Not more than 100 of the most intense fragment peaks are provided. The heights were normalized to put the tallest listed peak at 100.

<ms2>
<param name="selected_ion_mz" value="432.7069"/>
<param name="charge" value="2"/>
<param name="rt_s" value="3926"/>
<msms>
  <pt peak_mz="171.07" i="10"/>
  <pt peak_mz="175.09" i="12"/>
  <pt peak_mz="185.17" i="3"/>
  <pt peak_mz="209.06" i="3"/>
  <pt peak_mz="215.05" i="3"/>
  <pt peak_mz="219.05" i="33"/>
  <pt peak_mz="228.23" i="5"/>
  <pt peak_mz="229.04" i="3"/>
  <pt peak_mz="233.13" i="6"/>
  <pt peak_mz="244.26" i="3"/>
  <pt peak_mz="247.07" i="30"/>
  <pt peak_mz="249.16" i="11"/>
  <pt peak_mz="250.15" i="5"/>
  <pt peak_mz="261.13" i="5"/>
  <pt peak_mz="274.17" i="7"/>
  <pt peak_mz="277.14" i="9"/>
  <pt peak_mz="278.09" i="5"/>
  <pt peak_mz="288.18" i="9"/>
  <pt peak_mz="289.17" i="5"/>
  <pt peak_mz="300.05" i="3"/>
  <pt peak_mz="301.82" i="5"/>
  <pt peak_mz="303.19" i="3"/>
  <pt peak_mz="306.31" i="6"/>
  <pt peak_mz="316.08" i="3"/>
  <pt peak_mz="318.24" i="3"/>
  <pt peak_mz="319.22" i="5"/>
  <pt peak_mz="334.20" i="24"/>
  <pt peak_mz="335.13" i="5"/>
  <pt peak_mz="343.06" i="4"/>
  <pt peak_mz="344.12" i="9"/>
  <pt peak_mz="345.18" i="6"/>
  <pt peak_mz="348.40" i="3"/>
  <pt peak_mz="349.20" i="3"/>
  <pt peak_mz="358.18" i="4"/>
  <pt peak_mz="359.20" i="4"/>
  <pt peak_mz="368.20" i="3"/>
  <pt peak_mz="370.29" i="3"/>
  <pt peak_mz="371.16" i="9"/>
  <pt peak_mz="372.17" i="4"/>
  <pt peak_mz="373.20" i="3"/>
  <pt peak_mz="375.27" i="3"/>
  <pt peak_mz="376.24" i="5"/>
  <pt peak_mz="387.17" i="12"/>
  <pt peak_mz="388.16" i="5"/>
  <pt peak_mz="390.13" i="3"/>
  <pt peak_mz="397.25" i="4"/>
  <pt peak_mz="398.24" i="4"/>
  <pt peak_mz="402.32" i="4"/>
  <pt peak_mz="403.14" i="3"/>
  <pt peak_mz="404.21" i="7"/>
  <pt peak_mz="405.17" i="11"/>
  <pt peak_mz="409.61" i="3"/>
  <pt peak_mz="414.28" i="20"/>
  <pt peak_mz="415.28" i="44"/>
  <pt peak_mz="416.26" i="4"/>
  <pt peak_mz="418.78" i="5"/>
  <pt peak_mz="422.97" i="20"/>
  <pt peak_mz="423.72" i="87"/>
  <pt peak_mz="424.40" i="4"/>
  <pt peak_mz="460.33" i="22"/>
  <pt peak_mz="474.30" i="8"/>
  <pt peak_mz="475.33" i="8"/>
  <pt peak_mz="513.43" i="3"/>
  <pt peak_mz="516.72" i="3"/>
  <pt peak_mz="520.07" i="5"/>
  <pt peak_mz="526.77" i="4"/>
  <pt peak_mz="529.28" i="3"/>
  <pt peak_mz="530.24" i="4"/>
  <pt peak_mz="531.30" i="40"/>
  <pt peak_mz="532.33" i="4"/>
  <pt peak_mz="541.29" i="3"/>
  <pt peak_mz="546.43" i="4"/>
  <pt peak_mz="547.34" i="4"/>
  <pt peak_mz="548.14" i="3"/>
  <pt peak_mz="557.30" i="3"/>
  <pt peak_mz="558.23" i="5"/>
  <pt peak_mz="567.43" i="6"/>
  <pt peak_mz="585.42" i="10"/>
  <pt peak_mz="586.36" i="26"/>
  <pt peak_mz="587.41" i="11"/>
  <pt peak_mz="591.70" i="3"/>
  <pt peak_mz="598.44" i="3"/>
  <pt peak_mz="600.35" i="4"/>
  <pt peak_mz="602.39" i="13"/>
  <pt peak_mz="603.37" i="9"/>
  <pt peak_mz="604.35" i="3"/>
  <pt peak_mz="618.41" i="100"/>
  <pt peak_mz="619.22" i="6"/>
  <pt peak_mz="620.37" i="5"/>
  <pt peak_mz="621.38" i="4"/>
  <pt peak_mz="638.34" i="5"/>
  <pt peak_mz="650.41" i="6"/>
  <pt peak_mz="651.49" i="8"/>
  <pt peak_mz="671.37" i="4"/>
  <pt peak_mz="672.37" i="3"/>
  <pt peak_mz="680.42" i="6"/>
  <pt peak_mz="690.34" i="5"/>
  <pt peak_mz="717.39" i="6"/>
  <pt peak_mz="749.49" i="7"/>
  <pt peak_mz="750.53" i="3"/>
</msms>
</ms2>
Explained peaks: 175.09 y1 +R, 274.17 y2 +V, 460.33 y3 +W, 531.30 y4 +A, 618.41 y5 +S, 749.49 y6 +M, 247.07 b2 +DM, 334.20 b3 +S, 405.17 b4 +A, 690.34 b6 +WV, 600.35 y5-H2O, 316.08 b3-H2O, 387.17 b4-H2O, 219.05 a2, 423.72 parent-H2O++, 532.33 y4 iso1, 619.22 y5 iso1, 750.53 y6 iso1
Top hit: DMSAWVR 0.99
Mods: none
Molecular formula: C37H57N11O11S
Theoretical neutral mass: 863.3960 Da
Mass error: +3.8 ppm
Intensity explained: 45%
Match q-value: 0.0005
From protein: Oxidoreductase, zinc-binding dehydrogenase family (MXAN_3170, Q1D7K0)
Taxon: Myxococcus xanthus
Measured neutral mass: 863.399 Da
Order taken from the database: none

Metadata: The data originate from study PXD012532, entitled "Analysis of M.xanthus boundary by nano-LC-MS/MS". Organism: Myxococcus xanthus DK 1622. Conditions of this sample: strain: DK1622; material: colony cells from interaction zone; medium: CTT agar (1.5%); pairing: wild type with wild type (non-boundary); genotype: wild type. For digestion, trypsin was used. Recorded with CID fragmentation (instrument: LTQ Orbitrap Velos). Low-resolution MS/MS; allow 0.5 m/z on fragment masses.